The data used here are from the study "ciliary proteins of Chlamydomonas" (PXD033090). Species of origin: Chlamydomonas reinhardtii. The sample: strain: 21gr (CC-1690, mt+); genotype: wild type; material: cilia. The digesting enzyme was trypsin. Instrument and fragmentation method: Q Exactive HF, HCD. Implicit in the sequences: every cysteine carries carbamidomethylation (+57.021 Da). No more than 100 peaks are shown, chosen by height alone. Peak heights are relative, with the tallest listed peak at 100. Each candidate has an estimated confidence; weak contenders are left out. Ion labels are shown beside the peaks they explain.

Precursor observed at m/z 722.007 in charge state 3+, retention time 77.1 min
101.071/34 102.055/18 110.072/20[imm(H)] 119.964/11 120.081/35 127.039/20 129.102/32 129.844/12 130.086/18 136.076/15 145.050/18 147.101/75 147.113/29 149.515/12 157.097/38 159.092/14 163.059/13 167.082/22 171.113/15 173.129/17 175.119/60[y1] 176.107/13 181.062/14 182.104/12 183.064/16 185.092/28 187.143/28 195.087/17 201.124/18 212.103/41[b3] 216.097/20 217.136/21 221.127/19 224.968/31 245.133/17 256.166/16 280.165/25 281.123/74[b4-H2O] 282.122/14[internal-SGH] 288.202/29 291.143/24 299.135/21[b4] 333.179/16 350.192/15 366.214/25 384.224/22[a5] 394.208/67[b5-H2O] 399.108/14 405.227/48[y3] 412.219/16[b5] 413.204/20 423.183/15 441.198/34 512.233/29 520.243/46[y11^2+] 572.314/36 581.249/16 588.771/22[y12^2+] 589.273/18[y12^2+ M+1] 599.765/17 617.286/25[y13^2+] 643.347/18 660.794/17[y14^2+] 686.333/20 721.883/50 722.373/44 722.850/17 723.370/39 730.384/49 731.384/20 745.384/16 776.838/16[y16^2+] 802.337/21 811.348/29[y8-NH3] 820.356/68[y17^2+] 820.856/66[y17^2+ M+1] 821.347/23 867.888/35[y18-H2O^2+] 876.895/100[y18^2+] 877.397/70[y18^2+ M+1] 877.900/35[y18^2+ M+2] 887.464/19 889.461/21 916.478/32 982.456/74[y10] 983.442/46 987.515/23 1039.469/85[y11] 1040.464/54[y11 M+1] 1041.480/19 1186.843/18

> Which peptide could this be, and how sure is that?
GGPSILSTMSGHGPGGGGHDVMR (confidence 0.99)